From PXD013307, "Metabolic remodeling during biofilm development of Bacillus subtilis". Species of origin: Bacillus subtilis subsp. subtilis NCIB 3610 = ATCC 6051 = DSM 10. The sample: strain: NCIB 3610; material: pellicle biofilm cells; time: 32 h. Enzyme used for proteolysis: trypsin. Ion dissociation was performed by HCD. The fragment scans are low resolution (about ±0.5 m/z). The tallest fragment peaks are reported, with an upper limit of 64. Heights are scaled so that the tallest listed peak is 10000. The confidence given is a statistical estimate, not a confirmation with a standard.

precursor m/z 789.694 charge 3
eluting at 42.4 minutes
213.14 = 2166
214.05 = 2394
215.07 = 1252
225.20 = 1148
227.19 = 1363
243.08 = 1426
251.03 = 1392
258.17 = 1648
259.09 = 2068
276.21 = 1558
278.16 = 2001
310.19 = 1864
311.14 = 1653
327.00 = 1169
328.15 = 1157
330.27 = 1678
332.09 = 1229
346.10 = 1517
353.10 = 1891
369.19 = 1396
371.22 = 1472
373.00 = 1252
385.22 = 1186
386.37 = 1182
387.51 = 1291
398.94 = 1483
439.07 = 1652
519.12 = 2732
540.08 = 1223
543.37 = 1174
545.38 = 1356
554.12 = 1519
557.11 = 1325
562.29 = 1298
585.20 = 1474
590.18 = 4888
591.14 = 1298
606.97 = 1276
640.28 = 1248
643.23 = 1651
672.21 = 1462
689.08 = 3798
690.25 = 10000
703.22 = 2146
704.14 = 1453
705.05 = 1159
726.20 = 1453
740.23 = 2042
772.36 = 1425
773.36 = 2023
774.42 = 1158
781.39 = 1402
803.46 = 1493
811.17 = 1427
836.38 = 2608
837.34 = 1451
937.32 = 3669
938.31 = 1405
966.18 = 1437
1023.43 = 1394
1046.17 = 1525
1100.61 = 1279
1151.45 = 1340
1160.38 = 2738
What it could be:
#1 NVNSGLSSTYDEYTFVADQEK (confidence 0.99)
Observed mass: 2366.060 Da; Order not fixed by the main ion series: N1-V2, N3-L6, S8-Y10, D11-Y13, D18-Q19, E20-K21
Peak assignments: 214.05 (b2); 259.09 (y2-NH3); 276.21 (y2); 519.12 (y4); 585.20 (b6); 590.18 (y5); 591.14 (y5 iso1); 672.21 (b7); 689.08 (y6); 836.38 (y7); 837.34 (y7 iso1); 937.32 (y8); 938.31 (y8 iso1); 1023.43 (b10)